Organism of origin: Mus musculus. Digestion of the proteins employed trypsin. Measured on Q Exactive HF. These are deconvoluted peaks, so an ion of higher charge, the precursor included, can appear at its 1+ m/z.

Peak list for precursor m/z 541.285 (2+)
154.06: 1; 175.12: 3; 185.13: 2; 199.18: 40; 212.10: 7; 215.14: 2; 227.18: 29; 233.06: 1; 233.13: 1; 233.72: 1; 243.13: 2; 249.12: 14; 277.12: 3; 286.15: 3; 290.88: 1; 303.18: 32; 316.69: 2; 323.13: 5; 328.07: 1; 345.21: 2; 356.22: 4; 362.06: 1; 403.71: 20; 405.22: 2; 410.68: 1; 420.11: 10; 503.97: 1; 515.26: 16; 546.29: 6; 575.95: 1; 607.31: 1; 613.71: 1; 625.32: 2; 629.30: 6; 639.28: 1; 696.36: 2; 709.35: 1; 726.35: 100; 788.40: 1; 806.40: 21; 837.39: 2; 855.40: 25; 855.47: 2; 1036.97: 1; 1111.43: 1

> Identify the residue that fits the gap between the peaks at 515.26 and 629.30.
Here the gap is 114.04, a match for asparagine (N) with its residue mass of 114.04.

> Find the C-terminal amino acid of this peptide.
R, that is, arginine.

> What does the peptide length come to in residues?
Number of residues: 9.

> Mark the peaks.
| m/z | ion |
|---|---|
| 175.12 | y1 +R |
| 303.18 | y2 +Q |
| 515.26 | y4 +PD |
| 629.30 | y5 +N |
| 726.35 | y6 +P |
| 855.40 | y7 +E |
| 227.18 | b2 +LL |
| 356.22 | b3 +E |
| 286.15 | y2-NH3 |
| 249.12 | y4-H2O++ |
| 837.39 | y7-H2O |
| 199.18 | a2 |
| 212.10 | int. PN |
| 215.14 | int. LE-CO |
| 243.13 | int. LE |

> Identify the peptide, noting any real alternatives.
LLEPNPDQR
Certainty: 0.99

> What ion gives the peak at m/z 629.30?
The ion at m/z 629.30 is y5, corresponding to the last 5 residues (NPDQR), charge 1+.

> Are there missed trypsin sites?
None.

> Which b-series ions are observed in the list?
b2 and b3.

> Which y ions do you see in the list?
y1, y2, y4, y5, y6 and y7.